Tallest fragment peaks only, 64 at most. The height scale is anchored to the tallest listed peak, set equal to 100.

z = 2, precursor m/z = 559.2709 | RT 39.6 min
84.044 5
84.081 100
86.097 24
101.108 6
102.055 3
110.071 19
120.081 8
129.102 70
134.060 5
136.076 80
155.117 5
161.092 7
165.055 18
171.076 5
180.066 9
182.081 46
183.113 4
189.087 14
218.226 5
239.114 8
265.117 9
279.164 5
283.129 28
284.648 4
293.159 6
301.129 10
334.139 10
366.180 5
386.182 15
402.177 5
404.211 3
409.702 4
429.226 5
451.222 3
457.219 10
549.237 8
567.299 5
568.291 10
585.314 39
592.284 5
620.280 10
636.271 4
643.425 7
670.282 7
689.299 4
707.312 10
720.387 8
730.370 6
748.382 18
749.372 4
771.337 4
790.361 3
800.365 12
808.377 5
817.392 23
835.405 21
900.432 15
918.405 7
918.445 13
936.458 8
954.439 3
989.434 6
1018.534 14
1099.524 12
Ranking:
* KAFTHYSTY (confidence 0.99)
Formula: C53H72N12O15
Calculated mass: 1116.5240 Da
Matched intensity: 66%
Bond coverage: 8 of 8
Protein: Zinc finger protein 460 (ZNF460, Q14592)
Observed mass: 1116.527 Da
Ion assignments:
m/z 84.081: imm. K-NH3
m/z 101.108: a1
m/z 110.071: imm. H
m/z 120.081: imm. F
m/z 136.076: imm. Y
m/z 161.092: int(ST-CO)
m/z 171.076: int(ST-H2O)
m/z 182.081: y1
m/z 183.113: b2-NH3
m/z 189.087: int(ST)
m/z 239.114: int(TH)
m/z 265.117: y2-H2O
m/z 283.129: y2
m/z 284.648: b5-NH3 2+
m/z 293.159: b5 2+
m/z 301.129: int(HY)
m/z 366.180: b6-NH3 2+
m/z 386.182: int(FTH)
m/z 402.177: int(THY)
m/z 457.219: int(AFTH)
m/z 567.299: b5-H2O
m/z 568.291: b5-NH3
m/z 585.314: b5
m/z 670.282: y5
m/z 720.387: a6
m/z 730.370: b6-H2O
m/z 748.382: b6
m/z 771.337: y6
m/z 817.392: b7-H2O
m/z 835.405: b7
m/z 918.405: y7
m/z 918.445: b8-H2O
m/z 936.458: b8
m/z 989.434: y8

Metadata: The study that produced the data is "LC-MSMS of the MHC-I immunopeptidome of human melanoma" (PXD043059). The origin of the sample is Homo sapiens. Sample conditions: extract: MHC class I immunoprecipitated peptides. The peptides were analyzed without enzymatic digestion. The instrument in this experiment was orbitrap.